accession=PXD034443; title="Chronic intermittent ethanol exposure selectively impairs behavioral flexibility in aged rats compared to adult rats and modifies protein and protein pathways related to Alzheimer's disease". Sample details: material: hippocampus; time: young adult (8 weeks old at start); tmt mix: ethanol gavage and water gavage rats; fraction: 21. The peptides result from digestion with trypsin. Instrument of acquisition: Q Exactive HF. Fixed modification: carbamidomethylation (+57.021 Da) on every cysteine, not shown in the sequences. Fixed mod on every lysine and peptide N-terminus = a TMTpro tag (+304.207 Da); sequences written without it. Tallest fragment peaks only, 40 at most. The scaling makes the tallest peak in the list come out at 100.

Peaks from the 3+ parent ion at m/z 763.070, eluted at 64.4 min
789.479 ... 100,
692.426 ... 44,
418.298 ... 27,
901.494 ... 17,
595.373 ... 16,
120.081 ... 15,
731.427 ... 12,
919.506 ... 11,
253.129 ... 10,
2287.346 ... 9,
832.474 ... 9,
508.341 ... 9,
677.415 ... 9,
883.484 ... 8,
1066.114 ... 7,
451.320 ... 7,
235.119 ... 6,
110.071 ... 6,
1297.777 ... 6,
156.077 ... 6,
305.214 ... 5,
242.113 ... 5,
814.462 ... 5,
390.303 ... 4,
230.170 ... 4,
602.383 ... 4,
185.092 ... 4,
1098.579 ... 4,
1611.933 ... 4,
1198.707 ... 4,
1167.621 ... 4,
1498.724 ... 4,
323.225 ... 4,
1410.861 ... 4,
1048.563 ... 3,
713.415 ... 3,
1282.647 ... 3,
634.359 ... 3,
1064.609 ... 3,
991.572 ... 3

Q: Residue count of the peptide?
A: It has 16 residues.

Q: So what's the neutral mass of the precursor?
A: Taking the proton mass 1.00728 off the m/z and then multiplying by 3 gives 2286.188 Da.

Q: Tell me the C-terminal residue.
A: Lysine, written K.

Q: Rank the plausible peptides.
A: LPSETSFTDSEPPSGK - confident, 99%

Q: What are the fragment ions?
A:
451.32  y1
508.34  y2
595.37  y3
692.43  y4
789.48  y5
418.30  b1
602.38  b3
731.43  b4
832.47  b5
919.51  b6
1167.62  b8
1282.65  b9
1498.72  b11
713.42  b4-H2O
814.46  b5-H2O
901.49  b6-H2O
1048.56  b7-H2O
390.30  a1
185.09  int PS
242.11  int PSG
120.08  imm(F)
305.21  whole tag

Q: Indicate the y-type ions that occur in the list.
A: y1, y2, y3, y4 and y5.

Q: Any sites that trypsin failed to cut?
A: Zero.

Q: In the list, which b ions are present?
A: b1, b3, b4, b5, b6, b8, b9 and b11.

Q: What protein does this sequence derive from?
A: Rap guanine nucleotide exchange factor 1 (Rapgef1, A0A8I6A6H6), residues 754 to 769.